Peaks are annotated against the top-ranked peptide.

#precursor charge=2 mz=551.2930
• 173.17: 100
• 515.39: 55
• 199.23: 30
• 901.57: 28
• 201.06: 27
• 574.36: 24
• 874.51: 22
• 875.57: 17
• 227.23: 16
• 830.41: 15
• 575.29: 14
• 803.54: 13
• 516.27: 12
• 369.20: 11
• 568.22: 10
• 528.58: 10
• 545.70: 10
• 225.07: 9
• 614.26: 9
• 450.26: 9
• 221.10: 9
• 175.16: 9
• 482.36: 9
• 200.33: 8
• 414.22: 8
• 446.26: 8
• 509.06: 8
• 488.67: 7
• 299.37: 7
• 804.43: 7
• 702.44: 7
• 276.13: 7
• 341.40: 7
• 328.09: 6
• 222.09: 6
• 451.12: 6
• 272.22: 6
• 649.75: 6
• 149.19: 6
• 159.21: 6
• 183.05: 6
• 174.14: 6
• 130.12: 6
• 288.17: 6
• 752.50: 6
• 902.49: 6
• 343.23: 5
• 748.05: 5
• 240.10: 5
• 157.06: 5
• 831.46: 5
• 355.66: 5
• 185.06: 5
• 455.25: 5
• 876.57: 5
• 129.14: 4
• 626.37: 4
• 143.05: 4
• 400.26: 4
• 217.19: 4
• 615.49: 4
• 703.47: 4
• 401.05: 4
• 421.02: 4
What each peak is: 129.14 (y1-18), 130.12 (y1-17), 173.17 (a2), 183.05 (b2-18), 201.06 (b2), 272.22 (b3), 276.13 (y2), 400.26 (y4-18), 515.39 (y5), 516.27 (y5 M+1), 614.26 (y6), 830.41 (y8), 831.46 (y8 M+1), 901.57 (y9), 902.49 (y9 M+1)
Best candidate: SIASEVPAAEK
Chance of being right: 90%
Next best: SIASDIPAAEK, 5%
Modified residues: none; Monoisotopic mass: 1100.5714 Da; Protein: Pyruvate carboxylase (pca, I7G857); Protein positions: 1043-1053; Taxon: Mycolicibacterium smegmatis; Observed mass: 1100.571 Da

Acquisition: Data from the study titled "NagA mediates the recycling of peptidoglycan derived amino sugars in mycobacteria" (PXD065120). The sample was obtained from Mycolicibacterium smegmatis. Sample conditions: material: whole cells; medium: Middlebrook 7H9; time: mid-exponential phase (OD600 0.8); genotype: wild type. Proteins were digested with trypsin. Data acquired on Orbitrap Fusion. Fragments were measured at unit resolution, so match them within 0.5 m/z.